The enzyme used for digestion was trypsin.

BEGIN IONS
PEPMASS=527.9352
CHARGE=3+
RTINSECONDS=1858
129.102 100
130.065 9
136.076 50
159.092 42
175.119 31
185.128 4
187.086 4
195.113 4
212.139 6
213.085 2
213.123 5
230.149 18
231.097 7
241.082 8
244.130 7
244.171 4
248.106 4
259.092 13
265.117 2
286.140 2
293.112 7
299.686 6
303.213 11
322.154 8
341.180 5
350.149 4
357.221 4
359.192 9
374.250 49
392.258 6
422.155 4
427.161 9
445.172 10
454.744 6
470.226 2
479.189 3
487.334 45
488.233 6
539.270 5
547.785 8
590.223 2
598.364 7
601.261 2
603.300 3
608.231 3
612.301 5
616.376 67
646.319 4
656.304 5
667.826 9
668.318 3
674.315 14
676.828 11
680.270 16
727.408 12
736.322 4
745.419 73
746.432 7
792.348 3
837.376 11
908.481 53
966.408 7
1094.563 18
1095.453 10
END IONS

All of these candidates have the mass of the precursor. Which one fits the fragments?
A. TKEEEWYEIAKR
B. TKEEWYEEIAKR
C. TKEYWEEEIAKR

TKEEWYEEIAKR (B).

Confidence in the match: confident, 99%
Fragment annotation:
imm Y: 136.08
imm W: 159.09
y1: 175.12
internal IA: 185.13
b2-H2O: 212.14
b2-NH3: 213.12
b2: 230.15
internal EE-CO: 231.10
internal EE-H2O: 241.08
y4(2+): 244.17
internal EE: 259.09
internal YE-CO: 265.12
internal YE: 293.11
y5-H2O(2+): 299.69
y2: 303.21
internal WY-CO: 322.15
b3-H2O: 341.18
internal WY: 350.15
y3-NH3: 357.22
b3: 359.19
y3: 374.25
internal YEE: 422.16
internal EEW-H2O: 427.16
internal EEW: 445.17
y7(2+): 454.74
b4-H2O: 470.23
internal EWY: 479.19
y4: 487.33
b4: 488.23
y8-NH3(2+): 539.27
y8(2+): 547.79
y5-H2O: 598.36
y9-H2O(2+): 603.30
internal EEWY: 608.23
y9(2+): 612.30
y5: 616.38
a5: 646.32
b5-H2O: 656.30
y10-H2O(2+): 667.83
y10-NH3(2+): 668.32
b5: 674.32
y10(2+): 676.83
y6-H2O: 727.41
y6: 745.42
b6: 837.38
y7: 908.48
y8: 1094.56
b8: 1095.45